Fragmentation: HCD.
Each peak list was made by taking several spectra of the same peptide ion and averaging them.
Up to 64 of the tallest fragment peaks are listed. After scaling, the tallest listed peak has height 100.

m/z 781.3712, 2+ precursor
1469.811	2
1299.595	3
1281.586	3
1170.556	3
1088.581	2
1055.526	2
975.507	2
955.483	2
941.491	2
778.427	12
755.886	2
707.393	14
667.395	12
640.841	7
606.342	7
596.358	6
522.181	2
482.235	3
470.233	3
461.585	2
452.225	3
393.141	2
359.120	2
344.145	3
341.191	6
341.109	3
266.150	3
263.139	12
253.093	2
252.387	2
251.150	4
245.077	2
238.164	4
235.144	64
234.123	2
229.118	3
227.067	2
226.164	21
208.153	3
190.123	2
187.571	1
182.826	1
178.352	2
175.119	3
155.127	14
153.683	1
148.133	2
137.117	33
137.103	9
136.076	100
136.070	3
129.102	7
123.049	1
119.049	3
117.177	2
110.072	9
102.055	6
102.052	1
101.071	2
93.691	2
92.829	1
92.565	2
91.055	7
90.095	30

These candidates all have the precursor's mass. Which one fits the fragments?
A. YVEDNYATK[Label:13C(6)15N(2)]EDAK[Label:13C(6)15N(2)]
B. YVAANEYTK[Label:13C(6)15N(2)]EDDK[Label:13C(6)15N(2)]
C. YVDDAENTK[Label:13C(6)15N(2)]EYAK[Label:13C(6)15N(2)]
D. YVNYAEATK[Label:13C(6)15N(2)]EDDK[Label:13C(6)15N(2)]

A, i.e. YVEDNYATK[Label:13C(6)15N(2)]EDAK[Label:13C(6)15N(2)]. Matched b and y ions stand at 12 for A, 3 for B, 4 for C and 3 for D.

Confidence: 99%
Peak labels:
ion	m/z
imm(E)	102.06
imm(Y)	136.08
y1-H2O	137.12
y1	155.13
y2-H2O	208.15
y2	226.16
int ED-H2O	227.07
int VE	229.12
a2	235.14
int TK[Label:13C(6)15N(2)]	238.16
int ED	245.08
b2	263.14
int EDN-H2O	341.11
y3	341.19
int VED	344.15
int EDN	359.12
int DNY	393.14
y4-H2O	452.23
y4	470.23
int TK[Label:13C(6)15N(2)]ED	482.24
int EDNY	522.18
y5	606.34
y6	707.39
y7	778.43
y8	941.49
y9	1055.53
y10	1170.56
y11-H2O	1281.59
y11	1299.60